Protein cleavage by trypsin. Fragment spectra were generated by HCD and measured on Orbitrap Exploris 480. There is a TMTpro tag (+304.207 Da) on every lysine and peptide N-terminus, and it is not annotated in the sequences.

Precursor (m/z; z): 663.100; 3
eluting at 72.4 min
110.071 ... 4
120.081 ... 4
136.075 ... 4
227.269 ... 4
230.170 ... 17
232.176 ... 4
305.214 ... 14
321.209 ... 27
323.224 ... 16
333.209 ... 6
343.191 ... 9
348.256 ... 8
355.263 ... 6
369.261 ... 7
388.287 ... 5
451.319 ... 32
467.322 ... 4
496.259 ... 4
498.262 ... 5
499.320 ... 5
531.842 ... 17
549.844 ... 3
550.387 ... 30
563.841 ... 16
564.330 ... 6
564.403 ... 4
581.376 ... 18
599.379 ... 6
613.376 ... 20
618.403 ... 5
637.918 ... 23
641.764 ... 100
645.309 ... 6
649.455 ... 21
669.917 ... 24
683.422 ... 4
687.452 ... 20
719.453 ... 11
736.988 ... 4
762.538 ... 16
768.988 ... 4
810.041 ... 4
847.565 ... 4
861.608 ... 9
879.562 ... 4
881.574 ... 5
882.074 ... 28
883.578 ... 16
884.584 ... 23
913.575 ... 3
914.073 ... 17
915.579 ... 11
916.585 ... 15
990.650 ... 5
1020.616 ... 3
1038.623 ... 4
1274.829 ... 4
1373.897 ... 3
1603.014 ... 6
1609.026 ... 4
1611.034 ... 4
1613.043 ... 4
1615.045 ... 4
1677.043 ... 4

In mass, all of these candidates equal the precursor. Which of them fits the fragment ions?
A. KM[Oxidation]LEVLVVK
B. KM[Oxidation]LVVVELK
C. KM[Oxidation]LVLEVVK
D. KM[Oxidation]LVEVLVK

Chosen: A (KM[Oxidation]LEVLVVK).

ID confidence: near certain, 99%
Peak assignments:
305.214 → cleaved tag
369.261 → b1++
451.319 → y1
499.320 → b3++
550.387 → y2
563.841 → b4++
613.376 → b5++
641.764 → parent-CH4SO+++
649.455 → y3
669.917 → b6++
719.453 → b7++
762.538 → y4
768.988 → b8++
861.608 → y5
990.650 → y6
1274.829 → b6-CH4SO
1373.897 → b7-CH4SO